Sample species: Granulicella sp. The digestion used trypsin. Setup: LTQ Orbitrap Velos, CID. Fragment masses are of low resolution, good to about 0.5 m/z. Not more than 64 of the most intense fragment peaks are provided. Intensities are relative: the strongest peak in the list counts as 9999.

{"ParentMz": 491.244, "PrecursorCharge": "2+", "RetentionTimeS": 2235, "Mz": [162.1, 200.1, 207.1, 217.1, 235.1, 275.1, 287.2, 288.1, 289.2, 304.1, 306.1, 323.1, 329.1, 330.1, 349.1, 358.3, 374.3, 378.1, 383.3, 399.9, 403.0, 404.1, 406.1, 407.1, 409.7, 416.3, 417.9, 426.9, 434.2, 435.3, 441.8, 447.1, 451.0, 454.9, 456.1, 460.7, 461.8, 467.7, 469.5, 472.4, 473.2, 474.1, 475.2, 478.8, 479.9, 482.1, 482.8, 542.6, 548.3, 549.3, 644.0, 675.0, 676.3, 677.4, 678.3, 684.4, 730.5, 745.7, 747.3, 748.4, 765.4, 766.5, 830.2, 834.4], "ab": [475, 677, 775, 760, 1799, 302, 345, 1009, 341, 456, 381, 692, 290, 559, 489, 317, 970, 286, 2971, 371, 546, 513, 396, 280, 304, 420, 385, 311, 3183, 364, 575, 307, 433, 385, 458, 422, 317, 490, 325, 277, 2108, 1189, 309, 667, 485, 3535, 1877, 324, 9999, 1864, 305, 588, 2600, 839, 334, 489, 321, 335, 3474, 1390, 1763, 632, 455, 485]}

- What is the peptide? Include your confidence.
  FSAQPFER (99%)

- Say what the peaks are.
  y2	304.1
y4	548.3
y5	676.3
y6	747.3
y6++	374.3
y7	834.4
b2	235.1
b3	306.1
b4	434.2
b6	678.3
b2-H2O	217.1
b3-H2O	288.1
a2	207.1
prec-H2O++	482.1
b4 isotope	435.3
y4 isotope	549.3
y5 isotope	677.4
y6 isotope	748.4